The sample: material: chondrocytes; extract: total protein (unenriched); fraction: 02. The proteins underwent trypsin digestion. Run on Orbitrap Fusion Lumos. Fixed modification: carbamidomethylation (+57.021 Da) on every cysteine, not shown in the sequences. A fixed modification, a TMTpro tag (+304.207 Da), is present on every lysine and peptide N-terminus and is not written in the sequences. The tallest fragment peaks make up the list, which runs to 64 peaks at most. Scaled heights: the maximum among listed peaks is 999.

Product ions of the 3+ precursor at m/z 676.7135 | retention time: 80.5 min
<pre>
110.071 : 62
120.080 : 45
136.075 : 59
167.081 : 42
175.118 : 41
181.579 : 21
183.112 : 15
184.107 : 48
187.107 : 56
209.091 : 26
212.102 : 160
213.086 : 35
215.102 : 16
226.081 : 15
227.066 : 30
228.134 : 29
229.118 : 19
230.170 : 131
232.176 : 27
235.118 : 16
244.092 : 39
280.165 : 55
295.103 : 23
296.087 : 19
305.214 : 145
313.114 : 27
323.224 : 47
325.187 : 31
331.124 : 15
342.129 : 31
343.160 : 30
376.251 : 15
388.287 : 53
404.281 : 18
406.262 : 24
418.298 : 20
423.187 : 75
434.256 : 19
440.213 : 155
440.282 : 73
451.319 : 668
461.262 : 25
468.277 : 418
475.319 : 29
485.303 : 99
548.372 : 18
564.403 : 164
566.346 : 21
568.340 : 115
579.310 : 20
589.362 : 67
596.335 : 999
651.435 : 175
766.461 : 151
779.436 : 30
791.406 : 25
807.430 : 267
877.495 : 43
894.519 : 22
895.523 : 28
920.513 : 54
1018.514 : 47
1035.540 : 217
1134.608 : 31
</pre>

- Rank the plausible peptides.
  YQPNIDVQDSIK
Estimated probability: 0.99

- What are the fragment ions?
  136.075 (Y immonium) | 184.107 (PN-CO internal) | 187.107 (DV-CO internal) | 212.102 (PN internal) | 215.102 (DV internal) | 228.134 (NI internal) | 229.118 (ID internal) | 244.092 (QD internal) | 305.214 (tag ion) | 313.114 (QDS-H2O internal) | 325.187 (PNI internal) | 331.124 (QDS internal) | 343.160 (NID internal) | 440.213 (PNID internal) | 440.282 (a1) | 451.319 (y1) | 468.277 (b1) | 564.403 (y2) | 568.340 (a2) | 579.310 (b2-NH3) | 596.335 (b2) | 651.435 (y3) | 766.461 (y4) | 779.436 (a4) | 807.430 (b4) | 877.495 (y5-NH3) | 894.519 (y5) | 920.513 (b5) | 1018.514 (b6-NH3) | 1035.540 (b6) | 1134.608 (b7)